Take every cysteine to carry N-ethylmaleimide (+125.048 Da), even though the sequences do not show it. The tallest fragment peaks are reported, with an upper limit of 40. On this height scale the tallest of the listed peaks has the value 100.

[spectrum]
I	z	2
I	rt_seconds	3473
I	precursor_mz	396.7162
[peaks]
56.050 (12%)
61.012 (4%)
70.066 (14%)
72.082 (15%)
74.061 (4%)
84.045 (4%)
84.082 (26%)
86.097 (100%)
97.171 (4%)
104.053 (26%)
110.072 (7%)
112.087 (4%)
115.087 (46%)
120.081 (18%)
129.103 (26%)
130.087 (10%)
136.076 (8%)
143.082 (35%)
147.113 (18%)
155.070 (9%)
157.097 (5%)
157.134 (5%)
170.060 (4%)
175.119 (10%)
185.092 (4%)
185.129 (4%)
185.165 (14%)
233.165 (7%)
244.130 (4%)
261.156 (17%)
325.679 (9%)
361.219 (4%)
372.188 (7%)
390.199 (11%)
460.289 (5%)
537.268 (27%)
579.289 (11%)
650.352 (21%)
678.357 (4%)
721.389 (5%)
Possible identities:
* AALFENK (0.99)
Modified residues: none
Elemental formula: C36H57N9O11
Theoretical neutral mass: 791.4178 Da
Explained intensity: 69%
Bond coverage: 6 of 6
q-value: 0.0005
Source protein: Anillin (scra, Q9V4P1)
Species: Drosophila melanogaster
Measured neutral mass: 791.418 Da
Stretches of unproven order: none
Assigned peaks:
  84.045 Imm-E-H2O
  84.082 Imm-K-NH3
  86.097 Imm-L/I
  115.087 a2
  120.081 Imm-F
  129.103 y1-H2O
  130.087 y1-NH3
  143.082 b2
  147.113 y1
  157.134 internal-AL-CO
  185.129 internal-AL
  244.130 y2-NH3
  261.156 y2
  325.679 y5++
  372.188 y3-H2O
  390.199 y3
  537.268 y4
  650.352 y5
  721.389 y6

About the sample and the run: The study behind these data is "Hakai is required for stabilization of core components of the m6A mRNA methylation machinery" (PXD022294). organism=Drosophila melanogaster. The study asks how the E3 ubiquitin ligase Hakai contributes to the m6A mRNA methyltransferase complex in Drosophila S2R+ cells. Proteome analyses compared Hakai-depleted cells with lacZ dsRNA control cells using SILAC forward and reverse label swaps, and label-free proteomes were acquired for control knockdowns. The digestion used trypsin. Run on Q Exactive Plus, fragmented with HCD.